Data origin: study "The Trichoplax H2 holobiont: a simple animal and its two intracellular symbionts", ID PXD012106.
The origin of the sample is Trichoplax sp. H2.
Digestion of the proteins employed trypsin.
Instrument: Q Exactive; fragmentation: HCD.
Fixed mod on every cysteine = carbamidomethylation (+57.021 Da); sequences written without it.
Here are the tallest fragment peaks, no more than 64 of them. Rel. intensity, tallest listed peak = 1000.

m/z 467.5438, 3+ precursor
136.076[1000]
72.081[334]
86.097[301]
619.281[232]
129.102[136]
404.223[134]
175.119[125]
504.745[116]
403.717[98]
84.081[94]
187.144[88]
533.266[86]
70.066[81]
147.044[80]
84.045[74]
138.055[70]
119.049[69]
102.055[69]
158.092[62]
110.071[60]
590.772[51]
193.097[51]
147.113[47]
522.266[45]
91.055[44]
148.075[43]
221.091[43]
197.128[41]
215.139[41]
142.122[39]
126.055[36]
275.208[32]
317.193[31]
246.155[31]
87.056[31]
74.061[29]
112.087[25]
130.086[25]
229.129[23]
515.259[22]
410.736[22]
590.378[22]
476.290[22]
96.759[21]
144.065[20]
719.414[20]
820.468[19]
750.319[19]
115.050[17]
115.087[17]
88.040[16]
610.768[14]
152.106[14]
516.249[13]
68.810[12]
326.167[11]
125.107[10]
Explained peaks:
y1+ +R: 175.119
y4+ +PYS: 522.266
y6++ +RQ: 403.717
y8++ +SD: 504.745
y10++ +GD: 590.772
y11++ +G: 619.281
b2+ +YG: 221.091
y1-NH3+: 158.092
y11-NH3++: 610.768
a2+: 193.097
int(GG-CO): 87.056
int(GG): 115.050
P immonium: 70.066
Q-NH3 immonium: 84.045
D immonium: 88.040
R-NH3 immonium: 112.087
Y immonium: 136.076
Hits:
* YGGDSDRQPYSR 99%
Chemical formula: C58H85N19O22
Matched intensity: 48%
Backbone bonds with an ion: 6 of 11
Source protein: RRM domain-containing protein (TRIADDRAFT_51418, B3RIY8)
Order not shown by the fragments: G3-D4, S5-D6, R7-Q8, P9-S11